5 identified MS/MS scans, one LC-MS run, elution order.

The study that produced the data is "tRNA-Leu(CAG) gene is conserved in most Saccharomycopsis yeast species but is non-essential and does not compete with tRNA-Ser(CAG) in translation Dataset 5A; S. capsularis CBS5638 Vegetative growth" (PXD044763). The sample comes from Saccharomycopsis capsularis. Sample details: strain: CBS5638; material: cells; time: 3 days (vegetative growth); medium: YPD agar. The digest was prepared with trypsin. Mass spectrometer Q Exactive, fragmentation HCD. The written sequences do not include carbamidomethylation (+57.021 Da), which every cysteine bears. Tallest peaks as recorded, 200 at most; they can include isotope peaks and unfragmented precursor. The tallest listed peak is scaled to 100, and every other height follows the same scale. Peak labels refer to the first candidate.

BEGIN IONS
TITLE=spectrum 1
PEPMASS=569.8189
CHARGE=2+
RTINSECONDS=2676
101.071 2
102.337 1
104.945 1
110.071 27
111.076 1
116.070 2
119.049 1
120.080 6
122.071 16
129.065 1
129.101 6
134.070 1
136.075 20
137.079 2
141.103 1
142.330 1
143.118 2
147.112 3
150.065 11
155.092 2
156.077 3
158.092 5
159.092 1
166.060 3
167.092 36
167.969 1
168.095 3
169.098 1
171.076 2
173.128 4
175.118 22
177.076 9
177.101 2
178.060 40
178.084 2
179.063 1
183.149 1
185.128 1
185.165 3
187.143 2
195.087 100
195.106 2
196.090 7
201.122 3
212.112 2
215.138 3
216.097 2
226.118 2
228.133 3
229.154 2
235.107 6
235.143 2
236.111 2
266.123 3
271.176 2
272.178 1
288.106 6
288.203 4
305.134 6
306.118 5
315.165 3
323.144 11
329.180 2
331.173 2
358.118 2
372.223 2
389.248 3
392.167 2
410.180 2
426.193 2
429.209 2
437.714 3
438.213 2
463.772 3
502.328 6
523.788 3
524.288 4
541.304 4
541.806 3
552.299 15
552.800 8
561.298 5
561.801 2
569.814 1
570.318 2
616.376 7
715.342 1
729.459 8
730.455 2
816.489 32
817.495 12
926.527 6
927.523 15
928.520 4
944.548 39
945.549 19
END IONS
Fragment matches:
b2: 195.087
y8: 944.548
a2: 167.092
y7: 816.489
imm. H: 110.071
y1: 175.118
y8 iso1: 945.549
y8-NH3: 927.523
y7 iso1: 817.495
b3: 323.144
b2-H2O: 177.076
y6: 729.459
b2 iso1: 196.090
y5: 616.376
b3-H2O: 305.134
y4: 502.328
y8-H2O: 926.527
b3-NH3: 306.118
y1-NH3: 158.092
parent-NH3++: 561.298
y8-NH3 iso1: 928.520
y2: 288.203
internal SL-CO: 173.128
y9++: 541.304
y8-H2O++: 463.772
y9++ iso1: 541.806
internal LN: 228.133
internal SL: 201.122
y3: 389.248
internal SLN: 315.165
internal LT: 215.138
internal HQ: 266.123
a2 iso1: 168.095
y2-NH3: 271.176
internal LT-CO: 187.143
y3-NH3: 372.223
b4-H2O: 392.167
imm. Q: 101.071
parent-NH3++ iso1: 561.801
b4: 410.180
internal QSL: 329.180
internal QS: 216.097
parent++: 569.814
imm. H iso1: 111.076
Proposed peptide: GHQSLNLTLR, probability 0.99

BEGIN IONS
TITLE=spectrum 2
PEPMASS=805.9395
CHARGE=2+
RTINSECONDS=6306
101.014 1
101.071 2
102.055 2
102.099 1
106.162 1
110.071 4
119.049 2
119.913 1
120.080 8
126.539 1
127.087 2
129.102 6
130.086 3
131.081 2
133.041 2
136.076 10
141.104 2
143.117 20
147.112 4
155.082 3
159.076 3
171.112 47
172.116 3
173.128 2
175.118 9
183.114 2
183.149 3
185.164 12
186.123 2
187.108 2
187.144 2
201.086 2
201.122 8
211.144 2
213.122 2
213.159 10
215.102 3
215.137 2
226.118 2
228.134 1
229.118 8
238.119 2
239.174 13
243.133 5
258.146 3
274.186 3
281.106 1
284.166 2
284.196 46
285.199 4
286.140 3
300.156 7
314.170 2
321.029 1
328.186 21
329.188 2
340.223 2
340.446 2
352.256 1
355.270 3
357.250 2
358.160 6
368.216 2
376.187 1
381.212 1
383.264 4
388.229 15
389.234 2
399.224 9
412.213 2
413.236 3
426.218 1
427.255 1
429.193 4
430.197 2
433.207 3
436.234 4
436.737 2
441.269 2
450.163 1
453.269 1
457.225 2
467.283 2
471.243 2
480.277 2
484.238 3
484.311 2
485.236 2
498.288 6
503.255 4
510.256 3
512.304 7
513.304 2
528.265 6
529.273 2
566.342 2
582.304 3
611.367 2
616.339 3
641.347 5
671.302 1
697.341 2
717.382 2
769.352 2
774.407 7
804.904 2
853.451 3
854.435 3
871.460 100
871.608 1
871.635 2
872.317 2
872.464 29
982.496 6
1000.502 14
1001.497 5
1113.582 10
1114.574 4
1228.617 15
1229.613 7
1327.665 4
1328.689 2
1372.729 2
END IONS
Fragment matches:
y8: 871.460
b2: 171.112
b3: 284.196
internal LVD: 328.186
a2: 143.117
y3: 388.229
y11: 1228.617
y9: 1000.502
internal VL-CO: 185.164
internal VL: 213.159
y10: 1113.582
y1: 175.118
internal DL: 229.118
internal DL-CO: 201.122
y11 iso1: 1229.613
y7: 774.407
y9-H2O: 982.496
internal DLE: 358.160
b5: 498.288
internal LE: 243.133
y9 iso1: 1001.497
b4: 383.264
y4: 503.255
y8++: 436.234
b3 iso1: 285.199
internal PG: 155.082
y8-NH3: 854.435
a4: 355.270
b2 iso1: 172.116
y5: 616.339
internal PGTID: 484.238
y8-H2O: 853.451
internal GT: 159.076
internal VD: 215.102
y2: 274.186
internal VDLE: 457.225
internal GT-CO: 131.081
y6: 717.382
y8++ iso1: 436.737
imm. E: 102.055
internal PG-CO: 127.087
internal VD-CO: 187.108
internal TI-CO: 187.144
internal TI: 215.137
internal LVDL: 441.269
y3 iso1: 389.234
b5-H2O: 480.277
internal LVD iso1: 329.188
internal VLVD: 427.255
Proposed peptide: AVLVDLEPGTIDNVR, probability 0.99

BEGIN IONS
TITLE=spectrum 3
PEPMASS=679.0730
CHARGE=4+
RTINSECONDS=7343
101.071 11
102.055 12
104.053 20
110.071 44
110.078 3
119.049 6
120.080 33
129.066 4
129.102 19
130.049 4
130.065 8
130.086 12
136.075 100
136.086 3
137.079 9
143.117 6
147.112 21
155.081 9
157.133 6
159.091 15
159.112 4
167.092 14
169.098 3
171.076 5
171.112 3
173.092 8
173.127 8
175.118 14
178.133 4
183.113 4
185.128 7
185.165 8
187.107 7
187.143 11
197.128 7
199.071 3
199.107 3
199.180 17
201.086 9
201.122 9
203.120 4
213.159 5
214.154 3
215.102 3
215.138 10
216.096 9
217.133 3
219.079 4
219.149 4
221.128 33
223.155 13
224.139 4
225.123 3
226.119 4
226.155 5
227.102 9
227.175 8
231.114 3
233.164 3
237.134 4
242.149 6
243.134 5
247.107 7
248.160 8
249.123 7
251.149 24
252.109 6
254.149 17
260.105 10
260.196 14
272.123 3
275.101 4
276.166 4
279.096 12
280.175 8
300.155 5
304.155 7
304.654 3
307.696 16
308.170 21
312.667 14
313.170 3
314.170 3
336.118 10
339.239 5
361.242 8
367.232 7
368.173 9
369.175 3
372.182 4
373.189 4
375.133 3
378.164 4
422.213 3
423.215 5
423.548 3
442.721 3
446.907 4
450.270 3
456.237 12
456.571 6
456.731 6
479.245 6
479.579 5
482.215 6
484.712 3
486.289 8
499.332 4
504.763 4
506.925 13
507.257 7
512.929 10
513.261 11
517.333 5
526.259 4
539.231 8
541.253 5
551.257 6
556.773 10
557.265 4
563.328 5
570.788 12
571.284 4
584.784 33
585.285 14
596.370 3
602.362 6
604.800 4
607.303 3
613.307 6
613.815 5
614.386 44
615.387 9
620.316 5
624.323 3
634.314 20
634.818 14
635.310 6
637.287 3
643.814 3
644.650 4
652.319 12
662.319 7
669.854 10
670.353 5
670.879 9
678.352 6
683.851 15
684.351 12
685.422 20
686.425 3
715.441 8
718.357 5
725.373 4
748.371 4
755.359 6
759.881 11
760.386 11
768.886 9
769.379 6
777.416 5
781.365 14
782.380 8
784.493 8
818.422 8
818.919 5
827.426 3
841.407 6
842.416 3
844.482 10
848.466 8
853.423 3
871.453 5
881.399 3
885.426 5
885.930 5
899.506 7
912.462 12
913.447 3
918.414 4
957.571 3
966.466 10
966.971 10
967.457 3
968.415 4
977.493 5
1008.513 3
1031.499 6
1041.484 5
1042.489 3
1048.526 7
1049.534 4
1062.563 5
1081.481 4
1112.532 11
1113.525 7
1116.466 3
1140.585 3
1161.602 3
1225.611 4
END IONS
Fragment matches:
imm. Y: 136.075
imm. H: 110.071
imm. M: 104.053
b6-H2O: 634.314
b7: 781.365
y1: 175.118
y7: 912.462
b6: 652.319
imm. E: 102.055
y9: 1112.532
imm. Q: 101.071
y11++: 669.854
y9++: 556.773
internal YGD: 336.118
b3: 368.173
imm. Y iso1: 137.079
b5: 539.231
y6: 841.407
y10++: 613.307
y7++: 456.731
b4: 482.215
y17++: 1031.499
y11++ iso1: 670.353
y6-CH4SO: 777.416
y15++: 885.426
y10++ iso1: 613.815
y8: 1041.484
y4: 563.328
y15++ iso1: 885.930
internal GIE: 300.155
y8-CH4SO: 977.493
internal MQL: 373.189
a2: 203.120
y10-NH3++: 604.800
y12-NH3++: 725.373
y10: 1225.611
y4-CH4SO: 499.332
y11+++: 446.907
internal DMQ: 375.133
y6 iso1: 842.416
internal IAE: 314.170
b2: 231.114
b10: 1116.466
b3 iso1: 369.175
internal AEA: 272.123
internal HNGI: 422.213
y8 iso1: 1042.489
y15-CH4SO++: 853.423
a6: 624.323
Proposed peptide: MVHNGIEYGDMQLIAEAYDIM(ox)KR, probability 0.90

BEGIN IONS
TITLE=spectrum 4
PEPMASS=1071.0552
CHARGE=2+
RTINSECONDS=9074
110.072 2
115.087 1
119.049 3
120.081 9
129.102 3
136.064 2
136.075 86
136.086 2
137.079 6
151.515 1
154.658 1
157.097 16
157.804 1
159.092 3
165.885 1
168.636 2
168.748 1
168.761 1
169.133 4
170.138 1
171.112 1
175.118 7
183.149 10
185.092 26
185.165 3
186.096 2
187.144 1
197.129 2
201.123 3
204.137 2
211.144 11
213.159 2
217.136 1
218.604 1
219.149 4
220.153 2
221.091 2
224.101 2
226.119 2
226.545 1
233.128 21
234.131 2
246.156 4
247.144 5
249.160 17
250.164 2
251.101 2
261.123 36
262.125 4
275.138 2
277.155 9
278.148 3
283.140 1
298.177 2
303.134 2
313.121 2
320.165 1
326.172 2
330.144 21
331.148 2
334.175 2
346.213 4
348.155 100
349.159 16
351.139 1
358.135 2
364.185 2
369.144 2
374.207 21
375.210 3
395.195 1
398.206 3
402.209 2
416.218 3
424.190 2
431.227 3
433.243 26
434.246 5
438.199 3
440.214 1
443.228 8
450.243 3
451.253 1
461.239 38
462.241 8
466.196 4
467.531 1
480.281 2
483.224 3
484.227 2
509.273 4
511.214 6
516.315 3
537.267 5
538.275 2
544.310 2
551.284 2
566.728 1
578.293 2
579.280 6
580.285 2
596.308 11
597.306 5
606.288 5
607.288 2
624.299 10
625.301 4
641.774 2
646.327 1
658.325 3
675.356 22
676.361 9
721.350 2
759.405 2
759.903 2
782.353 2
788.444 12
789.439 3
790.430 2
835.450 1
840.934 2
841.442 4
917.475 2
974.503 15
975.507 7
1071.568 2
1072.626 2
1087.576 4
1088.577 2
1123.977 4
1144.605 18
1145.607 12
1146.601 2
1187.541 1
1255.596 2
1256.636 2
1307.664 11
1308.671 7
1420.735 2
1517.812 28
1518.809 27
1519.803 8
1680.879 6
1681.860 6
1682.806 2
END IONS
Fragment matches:
b3: 348.155
imm. Y: 136.075
b4: 461.239
internal PY: 261.123
y14: 1517.812
y14 iso1: 1518.809
a4: 433.243
b2: 185.092
y6: 675.356
internal PYI: 374.207
internal PY-CO: 233.128
b3-H2O: 330.144
y11: 1144.605
internal YI-CO: 249.160
b3 iso1: 349.159
a2: 157.097
y9: 974.503
y11 iso1: 1145.607
y7: 788.444
a5: 596.308
y12: 1307.664
internal PL: 211.144
b5: 624.299
internal PL-CO: 183.149
internal YI: 277.155
imm. F: 120.081
y6 iso1: 676.361
y14 iso2: 1519.803
b4-H2O: 443.228
b4 iso1: 462.241
y9 iso1: 975.507
y12 iso1: 1308.671
y1: 175.118
y15: 1680.879
imm. Y iso1: 137.079
a4 iso1: 434.246
internal PYIY: 537.267
b5-H2O: 606.288
a5 iso1: 597.306
y2: 246.156
internal PY iso1: 262.125
y10: 1087.576
b5 iso1: 625.301
y15++ iso1: 841.442
internal PLYG: 431.227
y3-H2O: 375.210
y6-NH3: 658.325
y4: 450.243
b2 iso1: 186.096
y5: 578.293
y14++: 759.405
b6: 721.350
b3-H2O iso1: 331.148
y14++ iso1: 759.903
y13: 1420.735
internal PYIY iso1: 538.275
internal YG: 221.091
y8: 917.475
y15++: 840.934
y11 iso2: 1146.601
y10 iso1: 1088.577
b5-H2O iso1: 607.288
internal YI-CO iso1: 250.164
internal PY-CO iso1: 234.131
internal PLYGL: 544.310
internal LYG: 334.175
internal PQ: 226.119
internal GL: 171.112
a3: 320.165
internal PQG: 283.140
internal YIY: 440.214
Proposed peptide: SPYIYPLYGLGELPQGFAR, probability 0.99

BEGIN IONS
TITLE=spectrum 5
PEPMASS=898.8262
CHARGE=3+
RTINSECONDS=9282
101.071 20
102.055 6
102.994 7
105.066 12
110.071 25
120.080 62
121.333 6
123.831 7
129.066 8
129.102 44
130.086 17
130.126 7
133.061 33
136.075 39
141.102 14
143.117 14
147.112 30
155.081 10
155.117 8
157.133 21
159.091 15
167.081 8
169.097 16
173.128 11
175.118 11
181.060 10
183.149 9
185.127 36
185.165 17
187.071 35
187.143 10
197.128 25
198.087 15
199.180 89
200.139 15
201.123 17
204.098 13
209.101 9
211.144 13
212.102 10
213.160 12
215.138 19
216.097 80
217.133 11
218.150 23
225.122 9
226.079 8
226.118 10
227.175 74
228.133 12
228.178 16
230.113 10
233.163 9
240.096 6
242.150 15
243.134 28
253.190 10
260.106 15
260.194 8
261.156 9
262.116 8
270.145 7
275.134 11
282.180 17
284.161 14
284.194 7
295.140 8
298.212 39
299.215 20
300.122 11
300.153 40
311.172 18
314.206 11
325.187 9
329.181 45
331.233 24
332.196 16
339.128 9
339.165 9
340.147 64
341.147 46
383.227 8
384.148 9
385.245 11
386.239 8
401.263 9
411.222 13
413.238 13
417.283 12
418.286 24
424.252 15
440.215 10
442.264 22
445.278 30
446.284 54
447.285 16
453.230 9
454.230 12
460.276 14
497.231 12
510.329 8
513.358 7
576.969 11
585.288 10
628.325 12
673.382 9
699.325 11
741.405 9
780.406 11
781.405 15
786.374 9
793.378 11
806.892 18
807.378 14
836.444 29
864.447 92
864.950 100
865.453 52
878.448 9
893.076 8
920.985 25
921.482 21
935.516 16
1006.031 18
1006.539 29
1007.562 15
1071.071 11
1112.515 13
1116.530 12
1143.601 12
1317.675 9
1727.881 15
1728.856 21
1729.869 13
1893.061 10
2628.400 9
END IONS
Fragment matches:
y17++ iso1: 864.950
y17++: 864.447
a2: 199.180
b2: 227.175
y17++ iso2: 865.453
internal LSQ: 329.181
y1-H2O: 129.102
internal LEG: 300.153
imm. Y: 136.075
y1: 147.112
y8: 836.444
y10: 1006.539
imm. H: 110.071
y18++: 920.985
y3: 331.233
y2: 218.150
b4: 442.264
y18++ iso1: 921.482
imm. Q: 101.071
y20++: 1006.031
internal LSQ-H2O: 311.172
y2-NH3: 201.123
internal IPA: 282.180
y1-NH3: 130.086
y9: 935.516
b2 iso1: 228.178
b4-H2O: 424.252
y2-H2O: 200.139
y17: 1727.881
y4: 460.276
internal PALE: 411.222
internal LEGI: 413.238
y11: 1143.601
b3: 314.206
y15++: 780.406
internal PALESS: 585.288
y7: 673.382
y13: 1317.675
b7: 741.405
internal GII: 284.194
imm. E: 102.055
Proposed peptide: LLSQLEGIIPALESSHAVYGGVELAK, probability 0.99